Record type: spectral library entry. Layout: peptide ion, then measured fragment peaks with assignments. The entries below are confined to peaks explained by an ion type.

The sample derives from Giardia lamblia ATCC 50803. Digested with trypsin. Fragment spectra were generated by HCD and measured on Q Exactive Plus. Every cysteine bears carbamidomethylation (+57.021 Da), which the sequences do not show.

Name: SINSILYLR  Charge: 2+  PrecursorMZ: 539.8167
86.097 100 imm. L/I
87.056 6 imm. N
136.076 5 imm. Y
173.128 66 a2
174.088 2 int(NS-28)
175.119 9 y1
184.072 2 int(NS-18)
201.123 24 b2
202.082 3 int(NS)
288.202 2 y2
297.156 2 b3-18
315.166 5 b3
384.186 4 b4-18
402.198 2 b4
451.266 7 y3
564.350 17 y4
677.436 6 y5
764.473 7 y6
860.499 2 y7-18
861.490 4 y7-17
878.509 27 y7
Confidence in the match: confident, 99%

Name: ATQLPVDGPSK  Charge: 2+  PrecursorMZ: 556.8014
84.045 10 imm. Q-17
84.081 4 imm. K-17
86.097 30 imm. L/I
101.071 53 imm. Q
129.102 12 y1-18
130.086 3 y1-17
145.097 14 a2
147.113 5 y1
155.081 21 b2-18
169.133 2 int(PV-28)
173.092 12 b2
197.128 8 int(PV)
212.103 4 int(TQ-18)
214.155 11 int(QL-28)
230.113 9 int(TQ)
242.149 8 int(QL)
283.140 43 b3-18
301.150 26 b3
312.154 3 int(PVD)
331.197 6 y3
343.197 3 int(TQL)
350.187 13 y7^2
386.238 3 a4
388.219 26 y4
414.236 5 b4
461.752 9 y9-18^2
503.245 12 y5
547.797 2 prec-18^2
602.313 3 y6
681.356 5 y7-18
699.367 100 y7
812.451 22 y8
923.479 5 y9-17
940.504 4 y9
Confidence in the match: confident, 99%

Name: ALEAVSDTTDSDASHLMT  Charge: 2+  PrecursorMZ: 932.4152
143.118 6 int(AV-28)
157.133 61 a2
171.113 16 int(AV)
185.129 84 b2
201.087 32 int(EA)
243.134 6 int(LE)
258.145 13 int(AVS)
282.145 6 int(EAV-18)
300.156 17 int(EAV)
314.171 75 b3
385.208 100 b4
456.281 18 a5
484.279 24 b5
501.246 19 y4
659.322 13 y6
861.368 21 y8
976.413 16 y9
1077.451 15 y10
1178.505 21 y11
1293.512 23 y12
1362.563 14 y13-18
1380.559 88 y13
1479.623 21 y14
1550.663 13 y15
Confidence in the match: confident, 99%

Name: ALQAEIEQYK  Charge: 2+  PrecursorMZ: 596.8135
84.045 17 imm. E-18
84.081 10 imm. K-17
86.097 100 imm. L/I
101.071 28 imm. Q
102.055 11 imm. E
129.102 17 y1-18
130.086 6 y1-17
136.076 14 imm. Y
147.113 12 y1
157.134 30 a2
185.128 16 b2
310.176 6 y2
313.188 7 b3
495.747 17 y8-18^2
567.278 8 y4
680.360 7 y5
809.404 8 y6
880.441 18 y7
990.489 4 y8-18
991.468 7 y8-17
1008.498 5 y8
Confidence in the match: confident, 99%